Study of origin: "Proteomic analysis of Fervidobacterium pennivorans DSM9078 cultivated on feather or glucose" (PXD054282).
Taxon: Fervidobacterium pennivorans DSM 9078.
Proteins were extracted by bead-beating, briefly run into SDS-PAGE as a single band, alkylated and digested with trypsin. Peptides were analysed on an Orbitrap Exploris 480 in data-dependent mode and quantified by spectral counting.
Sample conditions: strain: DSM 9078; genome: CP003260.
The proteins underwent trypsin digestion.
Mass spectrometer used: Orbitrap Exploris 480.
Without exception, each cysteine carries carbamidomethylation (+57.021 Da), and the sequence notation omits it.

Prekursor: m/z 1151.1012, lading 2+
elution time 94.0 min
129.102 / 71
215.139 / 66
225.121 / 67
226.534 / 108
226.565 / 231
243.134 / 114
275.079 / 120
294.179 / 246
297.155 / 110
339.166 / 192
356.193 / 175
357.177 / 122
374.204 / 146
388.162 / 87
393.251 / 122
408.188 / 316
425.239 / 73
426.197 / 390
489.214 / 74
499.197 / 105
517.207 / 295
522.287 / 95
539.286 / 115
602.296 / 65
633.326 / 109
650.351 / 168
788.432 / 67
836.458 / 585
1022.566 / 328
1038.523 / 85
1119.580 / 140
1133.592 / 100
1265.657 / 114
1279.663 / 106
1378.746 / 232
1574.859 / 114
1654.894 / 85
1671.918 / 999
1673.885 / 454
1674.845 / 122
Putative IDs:
- ELNCIPPVVEQPQYNLIFK - 99%
Elemental formula: C106H165N25O30S
Calculated monoisotopic mass: 2300.1875 Da
Share of listed intensity explained: 61%
Bond coverage: 9 of 18
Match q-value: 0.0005
Protein match: Oxidoreductase, aryl-alcohol dehydrogenase like protein (Ferpe_1012, H9UC78)
Protein positions: 166-184
Species: Fervidobacterium pennivorans
What each peak is: 129.102 y(1)-H2O; 215.139 a(2); 225.121 b(2)-H2O; 243.134 b(2); 275.079 internal NC; 294.179 y(2); 339.166 b(3)-H2O; 357.177 b(3); 388.162 internal LNC; 393.251 internal PPVV; 425.239 internal PVVE; 489.214 a(4); 499.197 b(4)-H2O; 517.207 b(4); 650.351 internal PPVVEQ; 836.458 y(14)(2+); 1022.566 y(8); 1133.592 y(9)-NH3; 1279.663 y(10); 1378.746 y(11); 1574.859 y(13); 1654.894 y(14)-NH3; 1671.918 y(14)